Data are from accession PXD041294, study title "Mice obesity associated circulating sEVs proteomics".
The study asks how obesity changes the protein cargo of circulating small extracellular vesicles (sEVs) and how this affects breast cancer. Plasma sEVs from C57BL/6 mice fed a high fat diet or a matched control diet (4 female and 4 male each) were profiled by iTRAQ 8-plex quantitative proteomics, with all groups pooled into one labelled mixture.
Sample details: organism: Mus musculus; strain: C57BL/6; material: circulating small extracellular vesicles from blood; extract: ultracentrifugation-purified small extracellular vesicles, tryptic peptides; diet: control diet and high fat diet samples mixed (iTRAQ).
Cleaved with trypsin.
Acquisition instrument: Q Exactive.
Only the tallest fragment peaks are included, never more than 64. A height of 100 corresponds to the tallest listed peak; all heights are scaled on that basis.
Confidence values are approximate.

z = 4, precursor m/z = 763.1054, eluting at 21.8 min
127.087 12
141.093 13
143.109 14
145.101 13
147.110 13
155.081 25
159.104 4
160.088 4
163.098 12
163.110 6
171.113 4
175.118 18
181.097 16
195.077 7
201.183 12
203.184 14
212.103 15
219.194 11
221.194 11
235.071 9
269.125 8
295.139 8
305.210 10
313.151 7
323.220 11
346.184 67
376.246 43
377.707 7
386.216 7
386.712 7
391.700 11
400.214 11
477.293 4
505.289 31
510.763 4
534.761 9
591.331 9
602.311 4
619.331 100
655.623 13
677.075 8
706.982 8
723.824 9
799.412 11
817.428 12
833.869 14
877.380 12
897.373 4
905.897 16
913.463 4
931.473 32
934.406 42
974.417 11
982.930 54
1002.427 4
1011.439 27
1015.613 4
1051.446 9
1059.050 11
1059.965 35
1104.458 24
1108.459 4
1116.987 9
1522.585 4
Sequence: (itraq8)-AENPTNPGPGGSGYWRPGNSGSGSDGNR
Probability: 99%
Calculated mass: 3048.3977 Da; Precursor mass error: -1.7 ppm; Share of listed intensity explained: 74%; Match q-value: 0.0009; Measured neutral mass: 3048.392 Da; Stretches of unproven order: P4-T5, G13-Y14, W15-R16, P17-D25, G26-N27
Assigned peaks: 127.087: internal-PG-CO; 155.081: internal-PG; 175.118: y(1)+; 212.103: internal-NP; 269.125: internal-NPG; 295.139: internal-NPT-H2O; 305.210: whole tag; 313.151: internal-NPT; 346.184: y(3)+; 376.246: b(1)+; 477.293: a(2)+; 505.289: b(2)+; 591.331: a(3)+; 602.311: b(3)-NH3+; 619.331: b(3)+; 655.623: y(20)+++; 706.982: y(22)+++; 723.824: y(14)++; 799.412: b(5)-H2O+; 817.428: b(5)+; 833.869: y(16)++; 877.380: y(17)++; 897.373: y(18)-NH3++; 905.897: y(18)++; 913.463: b(6)-H2O+; 931.473: b(6)+; 934.406: y(19)++; 974.417: y(20)-NH3++; 982.930: y(20)++; 1002.427: y(21)-H2O++; 1011.439: y(21)++; 1051.446: y(22)-NH3++; 1059.965: y(22)++; 1104.458: y(12)+; 1108.459: y(23)-NH3++; 1116.987: y(23)++